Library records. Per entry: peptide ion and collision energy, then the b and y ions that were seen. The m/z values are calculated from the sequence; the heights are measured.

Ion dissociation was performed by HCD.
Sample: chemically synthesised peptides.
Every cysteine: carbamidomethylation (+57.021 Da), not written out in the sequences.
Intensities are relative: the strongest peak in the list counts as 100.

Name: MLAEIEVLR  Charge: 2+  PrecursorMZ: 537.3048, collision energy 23
175.119 3 y1
245.132 43 b2
288.203 3 y2
315.203 1 y5²⁺
316.169 12 b3
379.724 1 y6²⁺
387.271 4 y3
415.243 4 y7²⁺
445.212 11 b4
471.785 6 y8²⁺
516.314 18 y4
558.296 4 b5
629.398 21 y5
687.338 2 b6
758.441 23 y6
786.407 2 b7
829.478 100 y7
899.491 1 b8
942.562 12 y8

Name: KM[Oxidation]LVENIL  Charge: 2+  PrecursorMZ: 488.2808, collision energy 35
132.102 99 y1
244.649 1 b4²⁺
245.186 14 y2
276.138 11 b2
309.170 5 b5²⁺
366.191 2 b6²⁺
389.222 16 b3
422.733 2 b7²⁺
488.290 47 b4
617.333 39 b5
731.376 100 b6
844.460 13 b7

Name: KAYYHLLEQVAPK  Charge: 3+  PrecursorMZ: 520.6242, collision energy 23
147.113 20 y1
200.139 5 b2
244.166 70 y2
315.203 15 y3
332.166 57 b5²⁺
388.708 68 b6²⁺
392.732 6 y7²⁺
414.271 6 y4
445.250 40 b7²⁺
449.274 21 y8²⁺
509.771 22 b8²⁺
517.803 12 y9²⁺
526.266 8 b4
542.330 16 y5
573.801 30 b9²⁺
599.335 10 y10²⁺
623.335 29 b10²⁺
658.854 34 b11²⁺
663.325 38 b5
671.372 46 y6
680.867 30 y11²⁺
707.380 5 b12²⁺
716.385 100 y12²⁺
776.409 5 b6
784.456 56 y7
897.540 13 y8

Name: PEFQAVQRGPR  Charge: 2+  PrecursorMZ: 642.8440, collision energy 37
175.119 17 y1
227.103 100 b2
272.172 9 y2
307.180 1 y5²⁺
329.193 29 y3
356.714 1 y6²⁺
374.171 26 b3
392.233 4 y7²⁺
456.262 5 y8²⁺
485.294 3 y4
502.230 13 b4
507.262 1 b9²⁺
529.796 81 y9²⁺
555.788 1 b10²⁺
573.267 13 b5
594.318 18 y10²⁺
613.353 7 y5
672.335 6 b6
712.421 7 y6
783.458 12 y7
800.394 1 b7
911.517 7 y8
956.495 6 b8
1013.516 5 b9
1058.585 8 y9
1110.569 4 b10
1187.628 3 y10

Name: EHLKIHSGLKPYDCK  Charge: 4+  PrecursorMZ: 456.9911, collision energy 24
147.113 59 y1
267.109 20 b2
307.143 61 y2
341.647 46 y5²⁺
379.719 10 b6²⁺
402.197 10 y10³⁺
482.590 21 y12³⁺
506.940 24 b13³⁺
520.285 100 y13³⁺
534.263 55 y9²⁺
560.284 28 b14³⁺
572.335 22 b10²⁺
585.234 32 y4
659.335 21 y11²⁺
682.286 24 y5

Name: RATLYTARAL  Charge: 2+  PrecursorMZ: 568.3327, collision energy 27
132.102 19 y1
203.139 25 y2
467.267 100 b8²⁺
502.785 28 b9²⁺
605.341 26 b5
694.388 17 y6
706.388 22 b6
777.425 14 b7
908.520 21 y8
979.557 47 y9

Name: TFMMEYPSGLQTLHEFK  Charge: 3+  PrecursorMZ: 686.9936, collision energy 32
147.113 9 y1
249.123 92 b2
294.181 25 y2
380.164 16 b3
423.224 10 y3
560.283 14 y4
580.309 6 y10²⁺
628.835 100 y11²⁺
673.367 9 y5
710.367 36 y12²⁺
774.414 13 y6
774.888 7 y13²⁺
840.409 20 y14²⁺
902.473 14 y7
905.929 10 y15²⁺
1015.557 5 y8
1072.579 13 y9
1159.611 17 y10
1256.663 85 y11
1419.727 8 y12

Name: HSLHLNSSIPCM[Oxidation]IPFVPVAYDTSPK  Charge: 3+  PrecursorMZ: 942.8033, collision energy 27
147.113 2 y1
244.166 4 y2
432.245 3 y4
438.720 3 b8²⁺
489.251 4 y9²⁺
495.262 4 b9²⁺
588.325 4 b5
623.803 8 b11²⁺
660.845 13 y12²⁺
697.321 35 b12²⁺
702.368 4 b6
753.863 15 b13²⁺
781.373 3 y7
875.924 4 b15²⁺
876.432 14 b8
919.447 22 y16²⁺
925.458 15 b16²⁺
977.494 78 y9
989.516 80 b9
1076.562 12 y10
1223.631 7 y11
1320.683 100 y12
1393.635 3 b12
1506.719 13 b13

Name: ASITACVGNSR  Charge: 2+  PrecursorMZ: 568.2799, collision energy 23
159.076 5 b2
175.119 1 y1
262.151 5 y2
272.160 9 b3
346.661 6 y6²⁺
373.208 25 b4
376.194 6 y3
382.179 2 y7²⁺
432.703 17 y8²⁺
433.215 45 y4
444.245 9 b5
489.245 41 y9²⁺
532.284 28 y5
532.761 3 y10²⁺
604.276 5 b6
692.314 75 y6
703.344 5 b7
760.366 2 b8
763.352 69 y7
864.399 100 y8
977.483 7 y9

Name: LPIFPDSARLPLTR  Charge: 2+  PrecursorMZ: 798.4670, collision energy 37
175.119 84 y1
211.144 100 b2
324.228 21 b3
457.283 59 y8²⁺
471.297 10 b4
486.303 16 y4
563.322 18 y10²⁺
599.388 10 y5
636.857 20 y11²⁺
741.925 43 y13²⁺
913.558 10 y8
1125.637 12 y10

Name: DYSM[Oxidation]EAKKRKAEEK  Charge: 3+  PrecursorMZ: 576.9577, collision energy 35
147.113 41 y1
276.155 16 y2
279.098 14 b2
366.130 9 b3
544.333 12 y9²⁺
608.854 18 y10²⁺
627.319 10 b10²⁺
682.372 17 y11²⁺
725.888 100 y12²⁺
727.359 9 b12²⁺
791.880 9 b13²⁺

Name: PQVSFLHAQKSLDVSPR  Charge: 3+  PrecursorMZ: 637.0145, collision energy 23
175.119 5 y1
226.119 68 b2
272.172 4 y2
325.187 22 b3
359.204 4 y3
405.219 3 b7²⁺
440.737 4 b8²⁺
451.259 3 y8²⁺
458.272 33 y4
504.767 9 b9²⁺
550.807 10 y10²⁺
559.287 3 b5
568.814 14 b10²⁺
573.299 12 y5
612.330 10 b11²⁺
619.336 21 y11²⁺
668.872 5 b12²⁺
672.372 5 b6
675.878 4 y12²⁺
686.383 5 y6
726.386 37 b13²⁺
749.412 8 y13²⁺
773.415 18 y7
775.920 3 b14²⁺
792.928 54 y14²⁺
809.430 22 b7
842.462 100 y15²⁺
867.962 12 b16²⁺
880.468 3 b8
901.510 5 y8
906.492 22 y16²⁺
1008.526 3 b9
1029.569 3 y9

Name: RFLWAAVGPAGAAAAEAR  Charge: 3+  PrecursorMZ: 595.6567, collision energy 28
175.119 14 y1
246.156 15 y2
337.692 5 b5²⁺
373.211 14 b6²⁺
375.199 9 y3
422.745 12 b7²⁺
442.733 100 y10²⁺
446.236 30 y4
451.256 23 b8²⁺
471.244 54 y11²⁺
499.782 9 b9²⁺
517.273 55 y5
520.778 6 y12²⁺
535.301 6 b10²⁺
556.296 4 y13²⁺
563.811 15 b11²⁺
588.310 63 y6
591.815 5 y14²⁺
599.330 22 b12²⁺
634.849 5 b13²⁺
659.347 29 y7
674.377 37 b5
716.369 98 y8
745.414 76 b6
787.406 39 y9
844.483 76 b7
884.458 52 y10
901.504 97 b8
941.480 41 y11

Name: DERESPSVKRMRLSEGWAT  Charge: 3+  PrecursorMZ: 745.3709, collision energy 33
120.066 100 y1
191.103 40 y2
245.077 24 b2
401.172 22 b7²⁺
401.178 22 b3
530.221 16 b4
592.805 20 b10²⁺
736.375 49 b12²⁺
809.430 65 y14²⁺
852.946 54 y15²⁺
917.467 67 y16²⁺
929.465 54 b16²⁺
1050.504 33 y9